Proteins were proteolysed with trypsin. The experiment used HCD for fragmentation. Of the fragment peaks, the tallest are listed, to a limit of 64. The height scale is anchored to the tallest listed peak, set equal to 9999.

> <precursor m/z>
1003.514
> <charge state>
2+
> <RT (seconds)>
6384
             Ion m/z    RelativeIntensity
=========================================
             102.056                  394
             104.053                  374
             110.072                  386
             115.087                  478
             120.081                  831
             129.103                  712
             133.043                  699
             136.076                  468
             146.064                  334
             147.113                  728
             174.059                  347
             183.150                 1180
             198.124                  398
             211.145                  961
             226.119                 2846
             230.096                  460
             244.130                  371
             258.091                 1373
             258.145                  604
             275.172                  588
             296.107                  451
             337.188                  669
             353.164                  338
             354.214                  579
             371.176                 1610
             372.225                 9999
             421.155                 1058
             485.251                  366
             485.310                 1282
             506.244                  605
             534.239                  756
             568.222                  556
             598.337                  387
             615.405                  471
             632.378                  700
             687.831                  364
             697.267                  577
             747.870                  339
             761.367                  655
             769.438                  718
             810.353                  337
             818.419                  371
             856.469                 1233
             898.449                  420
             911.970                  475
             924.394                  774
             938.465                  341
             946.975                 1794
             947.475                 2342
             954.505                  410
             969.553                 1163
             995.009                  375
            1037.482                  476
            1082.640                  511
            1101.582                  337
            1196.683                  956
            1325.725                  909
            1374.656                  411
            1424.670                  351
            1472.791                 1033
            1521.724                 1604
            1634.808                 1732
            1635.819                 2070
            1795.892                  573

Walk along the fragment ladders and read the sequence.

The precursor appears at m/z 1003.514 with charge 2+; its neutral mass is 2005.013 Da.

Starting from water plus a proton (19.018), the y series reads from the C-terminus:
y1 147.113: +128.095 = K
y2 275.172: +128.059 = Q
y3 372.225: +97.053 = P
y4 485.310: +113.085 = L/I
y5 632.378: +147.068 = F
y6 769.438: +137.060 = H
y7 856.469: +87.031 = S
y8 969.553: +113.084 = L/I
y9 1082.640: +113.087 = L/I
y10 1196.683: +114.043 = N
y11 1325.725: +129.042 = E
y12 1472.791: +147.066 = F
y14 1795.892: +323.101 = a gap that may be C(+57.02) + Y (this step gives no order)
Mass difference, last y ion to MH+: 210.13 = a gap that may be L/I + P (this step gives no order)

b ions read from the N-terminal end; the starting point is a proton (1.007):
b2 211.145: +210.138 = a gap that may be L/I + P (this step gives no order)
b3 371.176: +160.031 = C(+57.02)
b4 534.239: +163.063 = Y
b6 810.353: +276.114 = a gap that may be E + F (this step gives no order)
b7 924.394: +114.041 = N
b8 1037.482: +113.088 = L/I
b 1374.656: +337.174 = residues not identified by this step
b 1521.724: +147.068 = F
b 1634.808: +113.084 = L/I
End of the b ladder to MH+ - H2O: 353.20 = residues not identified by this step

Putting the steps together: [210.138 Da]C[Carbamidomethyl]YFENLLSHFLPQK. This is not a full sequence. L = Leu or Ile.

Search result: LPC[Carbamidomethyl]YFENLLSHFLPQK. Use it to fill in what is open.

210.138 Da is LP, whose residues add up to 210.137.
The whole peptide comes to 2005.013 Da, against 2005.013 measured.

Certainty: 99%
Fragment ions: 147.113 -> y1; 275.172 -> y2; 372.225 -> y3; 485.310 -> y4; 632.378 -> y5; 769.438 -> y6; 856.469 -> y7; 969.553 -> y8; 1082.640 -> y9; 1196.683 -> y10; 1325.725 -> y11; 1472.791 -> y12; 1795.892 -> y14; 898.449 -> y14++; 946.975 -> y15++; 211.145 -> b2; 371.176 -> b3; 534.239 -> b4; 810.353 -> b6; 924.394 -> b7; 1037.482 -> b8; 1374.656 -> b11; 687.831 -> b11++; 1521.724 -> b12; 761.367 -> b12++; 1634.808 -> b13; 129.103 -> y1-H2O; 258.145 -> y2-NH3; 354.214 -> y3-H2O; 938.465 -> y15-NH3++; 353.164 -> b3-H2O; 183.150 -> a2; 506.244 -> a4; 995.009 -> parent-NH3++; 198.124 -> internal-PQ-CO; 226.119 -> internal-PQ; 230.096 -> internal-PC[Carbamidomethyl]-CO; 258.091 -> internal-PC[Carbamidomethyl]; 421.155 -> internal-PC[Carbamidomethyl]Y; 485.251 -> internal-LSHF; 568.222 -> internal-PC[Carbamidomethyl]YF; 697.267 -> internal-PC[Carbamidomethyl]YFE; 102.056 -> immonium E; 110.072 -> immonium H; 120.081 -> immonium F; 133.043 -> immonium C(cam); 136.076 -> immonium Y; 947.475 -> y15++ isotope; 1635.819 -> b13 isotope